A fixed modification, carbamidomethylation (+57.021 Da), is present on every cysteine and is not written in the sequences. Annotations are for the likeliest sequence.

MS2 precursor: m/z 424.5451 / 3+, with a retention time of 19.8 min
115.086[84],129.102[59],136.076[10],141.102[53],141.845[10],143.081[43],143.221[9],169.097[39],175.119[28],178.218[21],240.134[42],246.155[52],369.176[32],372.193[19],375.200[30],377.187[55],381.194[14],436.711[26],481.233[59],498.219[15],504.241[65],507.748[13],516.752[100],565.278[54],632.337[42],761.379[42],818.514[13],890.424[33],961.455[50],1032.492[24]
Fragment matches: 175.119 y1 +R | 246.155 y2 +A | 375.200 y3 +E | 504.241 y4 +E | 632.337 y5 +K | 761.379 y6 +E | 381.194 y6(2+) | 890.424 y7 +E | 961.455 y8 +A | 481.233 y8(2+) | 1032.492 y9 +A | 516.752 y9(2+) | 565.278 y10(2+) +P | 377.187 y10(3+) | 143.081 b2 +AA | 240.134 b3 +P | 436.711 y7-H2O(2+) | 507.748 y9-H2O(2+) | 115.086 a2 | 141.102 internal AP-CO | 169.097 internal AP | 369.176 internal PAAE | 498.219 internal PAAEE
Sequence: AAPAAEEKEEAR (confidence 99%)
Modifications: none; Calculated mass: 1270.6153 Da; Mass error: -1.5 ppm; Cleavages seen: 10 of 11; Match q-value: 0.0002; From protein: Large neutral amino acids transporter small subunit 1 (SLC7A5, Q01650); Protein positions: 12-23; Organism: Homo sapiens; Precursor neutral mass: 1270.613 Da; Cleavage: one end was not made by the enzyme; Residues the ladder does not order: none

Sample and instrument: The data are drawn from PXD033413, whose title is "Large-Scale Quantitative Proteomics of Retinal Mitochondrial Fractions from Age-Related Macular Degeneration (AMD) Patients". This sample is of Homo sapiens origin. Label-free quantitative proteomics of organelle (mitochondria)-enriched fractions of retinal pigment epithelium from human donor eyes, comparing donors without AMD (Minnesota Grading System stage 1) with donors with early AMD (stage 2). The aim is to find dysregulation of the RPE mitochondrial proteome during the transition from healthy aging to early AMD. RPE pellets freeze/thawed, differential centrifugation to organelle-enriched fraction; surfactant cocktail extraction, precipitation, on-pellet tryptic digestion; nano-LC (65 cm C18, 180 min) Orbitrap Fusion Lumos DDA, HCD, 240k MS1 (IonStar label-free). The enzyme used for digestion was trypsin. The instrument was Orbitrap Fusion Lumos.